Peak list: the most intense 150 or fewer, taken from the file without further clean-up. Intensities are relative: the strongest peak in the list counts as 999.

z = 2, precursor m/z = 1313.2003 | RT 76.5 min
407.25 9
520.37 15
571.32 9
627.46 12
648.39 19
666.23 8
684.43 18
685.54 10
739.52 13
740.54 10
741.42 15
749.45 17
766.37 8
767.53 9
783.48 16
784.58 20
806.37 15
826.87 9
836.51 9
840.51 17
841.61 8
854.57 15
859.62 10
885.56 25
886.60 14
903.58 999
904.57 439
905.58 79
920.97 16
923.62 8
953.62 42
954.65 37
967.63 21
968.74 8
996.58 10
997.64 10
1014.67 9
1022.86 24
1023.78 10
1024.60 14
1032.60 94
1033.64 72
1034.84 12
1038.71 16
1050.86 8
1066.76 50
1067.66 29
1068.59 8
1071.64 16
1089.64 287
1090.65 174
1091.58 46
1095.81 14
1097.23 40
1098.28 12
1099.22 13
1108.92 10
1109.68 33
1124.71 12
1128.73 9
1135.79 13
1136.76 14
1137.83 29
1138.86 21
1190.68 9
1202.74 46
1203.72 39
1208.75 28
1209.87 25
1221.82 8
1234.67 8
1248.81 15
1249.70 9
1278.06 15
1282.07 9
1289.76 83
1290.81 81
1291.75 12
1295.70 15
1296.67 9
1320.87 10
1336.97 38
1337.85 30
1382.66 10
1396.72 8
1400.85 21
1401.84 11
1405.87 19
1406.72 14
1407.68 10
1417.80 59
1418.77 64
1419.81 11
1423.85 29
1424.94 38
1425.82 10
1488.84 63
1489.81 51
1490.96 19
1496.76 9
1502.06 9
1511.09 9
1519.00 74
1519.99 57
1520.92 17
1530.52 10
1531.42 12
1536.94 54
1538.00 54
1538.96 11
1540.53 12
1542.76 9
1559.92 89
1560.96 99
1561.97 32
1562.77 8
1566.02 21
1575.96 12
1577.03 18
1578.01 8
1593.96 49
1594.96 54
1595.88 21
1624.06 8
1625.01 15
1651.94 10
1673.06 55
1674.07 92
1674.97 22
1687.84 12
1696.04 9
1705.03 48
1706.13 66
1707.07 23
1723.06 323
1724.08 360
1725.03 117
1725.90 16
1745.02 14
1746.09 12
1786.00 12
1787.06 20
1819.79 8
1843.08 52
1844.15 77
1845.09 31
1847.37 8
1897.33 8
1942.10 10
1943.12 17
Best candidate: LVDVGEAVGIIAAQSIGEPGTQLTMR (prob. 99%)
Modified residues: none; Share of listed intensity explained: 71%; Cleavages seen: 10 of 25; Protein: DNA-directed RNA polymerase subunit beta' (rpoC, A0A9X5LVD1); Residues: 970-995; Neutral mass: 2624.386 Da; Residues the ladder does not order: L1-V8, G9-I10, P19-R26
Explained peaks: {"903.58": "y8", "1032.60": "y9", "1089.64": "y10", "1202.74": "y11", "1289.76": "y12", "1417.80": "y13", "1488.84": "y14", "1559.92": "y15", "1673.06": "y16", "1843.08": "y18", "953.62": "b10", "1066.76": "b11", "1137.83": "b12", "1208.75": "b13", "1336.97": "b14", "1423.85": "b15", "1536.94": "b16", "1593.96": "b17", "1723.06": "b18", "885.56": "y8-H2O", "1400.85": "y13-NH3", "1519.00": "b16-H2O", "1705.03": "b18-H2O", "1706.13": "b18-NH3", "1109.68": "a12", "1566.02": "a17", "886.60": "y8-H2O 13C", "904.57": "y8 13C", "1033.64": "y9 13C", "1067.66": "b11 13C", "1090.65": "y10 13C", "1138.86": "b12 13C", "1203.72": "y11 13C", "1209.87": "b13 13C", "1290.81": "y12 13C", "1337.85": "b14 13C", "1401.84": "y13-NH3 13C", "1418.77": "y13 13C", "1489.81": "y14 13C", "1538.00": "b16 13C", "1560.96": "y15 13C", "1594.96": "b17 13C", "1707.07": "b18-NH3 13C", "1724.08": "b18 13C"}

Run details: Sample organism: Cutibacterium granulosum DSM 20700. The enzyme used for digestion was trypsin. Data were collected with CID fragmentation on Orbitrap Fusion Lumos. Fragment m/z values are accurate only to about 0.5.